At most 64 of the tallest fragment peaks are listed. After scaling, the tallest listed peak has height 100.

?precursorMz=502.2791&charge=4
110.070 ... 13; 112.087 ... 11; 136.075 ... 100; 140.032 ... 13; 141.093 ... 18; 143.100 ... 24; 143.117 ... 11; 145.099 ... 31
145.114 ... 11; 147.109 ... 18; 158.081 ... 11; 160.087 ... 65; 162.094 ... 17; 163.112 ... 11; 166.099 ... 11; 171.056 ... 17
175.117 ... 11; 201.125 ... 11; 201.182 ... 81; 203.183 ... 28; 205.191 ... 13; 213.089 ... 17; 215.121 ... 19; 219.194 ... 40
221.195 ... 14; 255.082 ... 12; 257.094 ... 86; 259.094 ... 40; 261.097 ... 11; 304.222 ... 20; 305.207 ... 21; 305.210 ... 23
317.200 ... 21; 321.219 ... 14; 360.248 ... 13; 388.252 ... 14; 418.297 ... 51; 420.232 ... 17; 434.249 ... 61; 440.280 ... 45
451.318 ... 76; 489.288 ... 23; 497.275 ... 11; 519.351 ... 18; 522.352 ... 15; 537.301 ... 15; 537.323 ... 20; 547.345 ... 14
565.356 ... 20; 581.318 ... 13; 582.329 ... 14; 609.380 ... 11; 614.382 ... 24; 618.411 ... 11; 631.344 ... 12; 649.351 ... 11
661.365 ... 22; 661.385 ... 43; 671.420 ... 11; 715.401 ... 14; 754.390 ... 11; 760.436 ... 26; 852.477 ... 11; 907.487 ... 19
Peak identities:
451.318	y1 +K[iTRAQ8plex]
522.352	y2 +A
609.380	y3 +S
434.249	b1 +[iTRAQ8plex]-E
547.345	b2 +L
661.385	b3 +N
760.436	b4 +V
907.487	b5 +M[Oxidation]
519.351	a2
305.210	cleaved tag
Shortlist:
1. [iTRAQ8plex]-ELNVM[Oxidation]FIETSAK[iTRAQ8plex] (almost certain)
Modified residues: an iTRAQ 8-plex tag on the N-terminus, oxidation on M5 and an iTRAQ 8-plex tag on K12 | Molecular formula: C75[13C]14H148N20[15N]2O27S | Mass error: -7.1 ppm | Backbone bonds with an ion: 8 of 11 | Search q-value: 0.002 | Protein match: Ras-related protein Rab-6A (Rab6a, P35279) | Residues: 147-158 | Species: Mus musculus | Precursor neutral mass: 2005.087 Da

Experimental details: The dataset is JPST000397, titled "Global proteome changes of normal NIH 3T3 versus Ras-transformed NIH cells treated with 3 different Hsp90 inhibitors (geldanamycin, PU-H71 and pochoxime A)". The origin of the sample is Mus musculus. Conditions of this sample: material: cultured fibroblast cells; time: 24 h treatment; medium: DMEM with 10% fetal bovine serum; mixed in run: normal NIH-3T3 and Ras-transformed NIH-3T3 cells treated with vehicle (DMSO), geldanamycin, PU-H71 or pochoxime A. Cleavage enzyme: trypsin. Mass spectrometer: TripleTOF 5600.